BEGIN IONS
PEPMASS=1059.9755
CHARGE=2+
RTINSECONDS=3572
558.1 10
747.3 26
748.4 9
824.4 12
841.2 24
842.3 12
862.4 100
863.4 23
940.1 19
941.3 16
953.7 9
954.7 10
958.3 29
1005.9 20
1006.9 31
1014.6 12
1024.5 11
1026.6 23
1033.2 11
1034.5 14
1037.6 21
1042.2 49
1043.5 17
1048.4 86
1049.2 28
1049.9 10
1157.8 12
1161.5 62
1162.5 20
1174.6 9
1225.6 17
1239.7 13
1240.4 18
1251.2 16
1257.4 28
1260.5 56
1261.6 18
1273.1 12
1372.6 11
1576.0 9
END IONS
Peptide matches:
1. NDWENSIVIWN[Deamidated]GDGAGGWK (prob. 0.90)
Mass error: -3.7 ppm | Observed mass: 2117.936 Da
Fragment assignments: y8+ (747.3), y8+ iso1 (748.4), b7-H2O+ (841.2), y9+ (862.4), y9+ iso1 (863.4), b8+ (958.3), a9+ (1043.5), y10+ (1048.4), y11+ (1161.5), y11+ iso1 (1162.5), b10+ (1257.4), y12+ (1260.5), y12+ iso1 (1261.6), b11+ (1372.6)

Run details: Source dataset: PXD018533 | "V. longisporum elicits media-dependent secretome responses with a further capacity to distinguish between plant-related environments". Taxonomy: Verticillium longisporum. Sample conditions: strain: Vl43; material: culture supernatant (exoproteome); medium: simulated xylem medium; time: 4 days in test medium after 4 days pre-culture. Proteins were subjected to digestion with trypsin. Which instrument and fragmentation? LTQ Orbitrap Velos and CID. MS2 resolution: low (0.5 m/z tolerance).